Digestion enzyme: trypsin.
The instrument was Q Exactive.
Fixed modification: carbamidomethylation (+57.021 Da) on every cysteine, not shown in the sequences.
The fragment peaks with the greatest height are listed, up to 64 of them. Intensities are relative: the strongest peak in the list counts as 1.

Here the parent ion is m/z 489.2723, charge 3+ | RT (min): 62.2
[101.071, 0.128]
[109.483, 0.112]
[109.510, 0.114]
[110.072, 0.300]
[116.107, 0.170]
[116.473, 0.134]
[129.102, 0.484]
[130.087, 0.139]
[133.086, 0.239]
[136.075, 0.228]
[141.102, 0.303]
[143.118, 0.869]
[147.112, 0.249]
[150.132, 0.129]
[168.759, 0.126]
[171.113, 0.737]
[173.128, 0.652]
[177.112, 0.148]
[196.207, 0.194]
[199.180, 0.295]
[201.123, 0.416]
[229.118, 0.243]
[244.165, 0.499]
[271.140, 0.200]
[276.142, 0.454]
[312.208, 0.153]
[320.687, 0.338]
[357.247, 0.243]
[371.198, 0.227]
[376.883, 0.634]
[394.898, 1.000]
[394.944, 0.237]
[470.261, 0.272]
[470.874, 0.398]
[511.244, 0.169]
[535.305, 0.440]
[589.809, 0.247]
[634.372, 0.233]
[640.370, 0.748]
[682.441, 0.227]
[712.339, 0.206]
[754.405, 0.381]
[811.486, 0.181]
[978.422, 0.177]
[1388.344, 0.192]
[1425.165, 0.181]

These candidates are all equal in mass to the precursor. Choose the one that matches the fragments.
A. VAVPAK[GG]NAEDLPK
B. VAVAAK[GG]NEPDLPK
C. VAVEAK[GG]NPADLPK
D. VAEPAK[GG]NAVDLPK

Option C. Number of matched b and y ions: 4 for A, 4 for B, 8 for C and 5 for D.

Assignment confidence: 99%
Peaks accounted for: 147.112 is y1+ +K; 244.165 is y2+ +P; 357.247 is y3+ +L; 640.370 is y6+ +PAD; 320.687 is y6++; 754.405 is y7+ +N; 171.113 is b2+ +VA; 470.261 is b5+ +VEA; 129.102 is y1-H2O+; 130.087 is y1-NH3+; 589.809 is y10-H2O++; 143.118 is a2+